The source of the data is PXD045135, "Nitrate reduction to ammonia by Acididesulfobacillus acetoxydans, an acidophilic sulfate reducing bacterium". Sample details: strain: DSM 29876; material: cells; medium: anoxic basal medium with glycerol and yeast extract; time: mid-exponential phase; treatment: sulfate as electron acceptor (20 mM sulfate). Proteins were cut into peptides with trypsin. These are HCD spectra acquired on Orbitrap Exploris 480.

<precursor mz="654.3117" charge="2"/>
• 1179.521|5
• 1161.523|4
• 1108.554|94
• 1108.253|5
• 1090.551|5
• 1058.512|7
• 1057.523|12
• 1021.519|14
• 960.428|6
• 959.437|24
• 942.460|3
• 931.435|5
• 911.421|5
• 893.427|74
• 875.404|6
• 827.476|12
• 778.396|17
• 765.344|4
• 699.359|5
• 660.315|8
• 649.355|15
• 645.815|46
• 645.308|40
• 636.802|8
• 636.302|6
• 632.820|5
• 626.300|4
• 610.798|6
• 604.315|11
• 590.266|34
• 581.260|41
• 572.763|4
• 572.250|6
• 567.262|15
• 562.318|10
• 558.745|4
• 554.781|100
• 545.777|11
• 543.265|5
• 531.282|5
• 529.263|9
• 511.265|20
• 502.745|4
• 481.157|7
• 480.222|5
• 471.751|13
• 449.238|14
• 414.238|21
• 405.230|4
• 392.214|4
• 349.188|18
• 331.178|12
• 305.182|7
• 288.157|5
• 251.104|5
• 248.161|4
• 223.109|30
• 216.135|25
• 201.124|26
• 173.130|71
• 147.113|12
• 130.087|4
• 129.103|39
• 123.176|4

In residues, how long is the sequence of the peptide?
10 residues long.

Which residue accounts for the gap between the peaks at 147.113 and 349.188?
Observed difference: 202.075. Matching residue: tryptophan (W) with oxidation. Residue mass: 202.074.

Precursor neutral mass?
Neutral mass: 1306.609 Da; formula: (m/z − 1.00728) × 2.

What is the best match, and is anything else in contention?
SYDDKRGHW(+15.99)K (fairly high, 90%)

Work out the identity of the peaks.
y1	147.11
y2	349.19
y4	543.27
y6	827.48
y6^2+	414.24
y7^2+	471.75
y8	1057.52
y8^2+	529.26
y9^2+	610.80
b2	251.10
b4	481.16
b8	959.44
b8^2+	480.22
b9	1161.52
b9^2+	581.26
y1-H2O	129.10
y1-NH3	130.09
y2-H2O	331.18
b9-H2O^2+	572.25
a2	223.11
a8	931.44
precursor-H2O^2+	645.31
precursor-H2O^2+ M+1	645.82

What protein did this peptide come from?
Sulfite reductase (NADPH) (DEACI_0668, A0A8S0W6P1), residues 44 to 53.

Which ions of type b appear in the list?
b2, b4, b8 and b9.

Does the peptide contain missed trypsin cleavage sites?
The chain stayed uncut after K5 and R6, which makes 2.

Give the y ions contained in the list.
y1, y2, y4, y6, y7, y8 and y9.